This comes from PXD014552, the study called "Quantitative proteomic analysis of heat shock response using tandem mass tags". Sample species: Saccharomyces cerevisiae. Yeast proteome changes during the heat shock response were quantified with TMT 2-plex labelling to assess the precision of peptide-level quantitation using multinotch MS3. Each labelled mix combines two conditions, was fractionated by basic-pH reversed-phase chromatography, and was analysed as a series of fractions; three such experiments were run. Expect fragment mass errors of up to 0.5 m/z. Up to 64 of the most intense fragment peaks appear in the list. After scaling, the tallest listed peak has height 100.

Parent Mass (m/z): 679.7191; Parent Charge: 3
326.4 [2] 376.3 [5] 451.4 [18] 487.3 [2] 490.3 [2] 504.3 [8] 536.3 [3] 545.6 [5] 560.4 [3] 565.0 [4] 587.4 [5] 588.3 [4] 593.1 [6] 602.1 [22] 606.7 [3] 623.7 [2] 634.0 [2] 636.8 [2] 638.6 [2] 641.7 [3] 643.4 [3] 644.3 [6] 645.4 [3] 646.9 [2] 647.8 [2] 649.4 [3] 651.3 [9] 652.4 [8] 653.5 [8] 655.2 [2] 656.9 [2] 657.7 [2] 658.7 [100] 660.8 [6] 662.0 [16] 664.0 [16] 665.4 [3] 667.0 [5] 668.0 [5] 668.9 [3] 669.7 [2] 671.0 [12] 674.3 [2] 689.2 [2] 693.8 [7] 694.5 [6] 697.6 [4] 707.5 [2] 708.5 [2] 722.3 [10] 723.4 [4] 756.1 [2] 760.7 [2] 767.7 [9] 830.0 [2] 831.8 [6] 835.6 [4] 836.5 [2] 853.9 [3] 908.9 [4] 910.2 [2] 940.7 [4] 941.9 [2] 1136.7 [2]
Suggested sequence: (tmt)-RIETGDTSLIAM(ox)QK(tmt)
Confidence: 0.99
Alternatives: none close
Modified residues: a TMT 6/10/11-plex tag on the N-terminus, oxidation on M12 and a TMT 6/10/11-plex tag on K14; Molecular formula: C81[13C]8H155N21[15N]2O28S; Calculated mass: 2036.1342 Da; Error: +0.6 ppm; Explained intensity: 48%; Bonds covered: 6 of 13; Protein match: Transcription factor SPN1 (SPN1, Q06505); Residues: 179-192; Precursor neutral mass: 2036.135 Da; Residues whose order the peaks leave open: R1-D6, T7-L9
Marked peaks: b10++ 658.7 | b9++ 602.1 | b6++ 451.4 | y4+ 722.3 | b12++ 767.7 | y3+ 651.3 | y2+ 504.3 | y1+ 376.3 | y4+ iso1 723.4 | y5+ 835.6 | y8+ 1136.7 | y5+ iso1 836.5